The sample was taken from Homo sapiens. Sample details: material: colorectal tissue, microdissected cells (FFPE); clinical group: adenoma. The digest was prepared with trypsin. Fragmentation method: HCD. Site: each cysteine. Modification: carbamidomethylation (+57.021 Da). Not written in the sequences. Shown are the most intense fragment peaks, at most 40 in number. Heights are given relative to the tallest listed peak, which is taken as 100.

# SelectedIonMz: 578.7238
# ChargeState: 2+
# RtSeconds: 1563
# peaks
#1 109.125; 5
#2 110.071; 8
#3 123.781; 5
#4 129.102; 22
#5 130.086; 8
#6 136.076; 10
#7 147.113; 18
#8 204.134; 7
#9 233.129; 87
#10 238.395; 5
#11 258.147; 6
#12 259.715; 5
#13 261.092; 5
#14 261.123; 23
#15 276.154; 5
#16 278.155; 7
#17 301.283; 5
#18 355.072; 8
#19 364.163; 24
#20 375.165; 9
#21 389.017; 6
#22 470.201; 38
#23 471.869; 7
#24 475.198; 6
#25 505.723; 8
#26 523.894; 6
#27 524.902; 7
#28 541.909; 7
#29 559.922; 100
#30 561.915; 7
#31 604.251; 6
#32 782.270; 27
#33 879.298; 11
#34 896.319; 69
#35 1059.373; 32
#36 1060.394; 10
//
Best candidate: PYNCEECGK
Certainty: probable, 85%
Formula: C46H69N13O18S2
Monoisotopic mass: 1155.4325 Da
Intensity explained: 57%
Observed mass: 1155.433 Da
Annotation:
147.113 → y1
204.134 → y2
364.163 → y3
782.270 → y6
896.319 → y7
1059.373 → y8
261.123 → b2
375.165 → b3
129.102 → y1-H2O
130.086 → y1-NH3
475.198 → y4-H2O
879.298 → y7-NH3
233.129 → a2
136.076 → immonium Y